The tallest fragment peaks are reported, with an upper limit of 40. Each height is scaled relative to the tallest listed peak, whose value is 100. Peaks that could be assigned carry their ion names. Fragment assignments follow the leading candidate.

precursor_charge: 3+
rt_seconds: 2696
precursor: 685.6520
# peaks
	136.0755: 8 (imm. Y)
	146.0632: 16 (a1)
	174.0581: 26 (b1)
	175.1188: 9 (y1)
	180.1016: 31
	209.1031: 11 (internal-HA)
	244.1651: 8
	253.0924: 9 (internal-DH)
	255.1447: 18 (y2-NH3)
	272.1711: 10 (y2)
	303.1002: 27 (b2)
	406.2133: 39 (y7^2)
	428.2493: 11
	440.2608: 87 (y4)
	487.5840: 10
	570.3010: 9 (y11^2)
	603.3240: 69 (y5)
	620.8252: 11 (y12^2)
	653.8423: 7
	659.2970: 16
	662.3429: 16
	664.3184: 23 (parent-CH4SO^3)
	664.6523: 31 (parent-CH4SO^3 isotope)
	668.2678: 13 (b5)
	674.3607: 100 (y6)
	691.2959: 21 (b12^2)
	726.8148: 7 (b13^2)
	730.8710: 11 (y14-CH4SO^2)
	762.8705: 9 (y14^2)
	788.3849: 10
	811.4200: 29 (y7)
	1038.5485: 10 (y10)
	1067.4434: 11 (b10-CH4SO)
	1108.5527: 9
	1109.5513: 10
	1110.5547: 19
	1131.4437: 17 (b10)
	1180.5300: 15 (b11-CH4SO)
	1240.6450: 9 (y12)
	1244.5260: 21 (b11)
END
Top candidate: [Acetyl]-MELDHM[Oxidation]TTGGLHAYPAPR - 0.99
Mods: acetylation on the N-terminus and oxidation on M6 | Elemental formula: C88H135N25O28S2 | Theoretical neutral mass: 2053.9350 Da | Bond coverage: 14 of 17 | Organism: Mus musculus | Measured neutral mass: 2053.934 Da | Order not shown by the fragments: L3-D4, P15-A16

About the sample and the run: The sample is from Mus musculus. Sample conditions: genotype: PSD95-GFP knock-in, Cre in vGAT inhibitory neurons; neuron type: inhibitory; extract: GFP nanobody pull-down of PSD95 complexes. Peptides were produced with trypsin as the protease. Fragmentation was carried out by HCD, with LTQ as the instrument.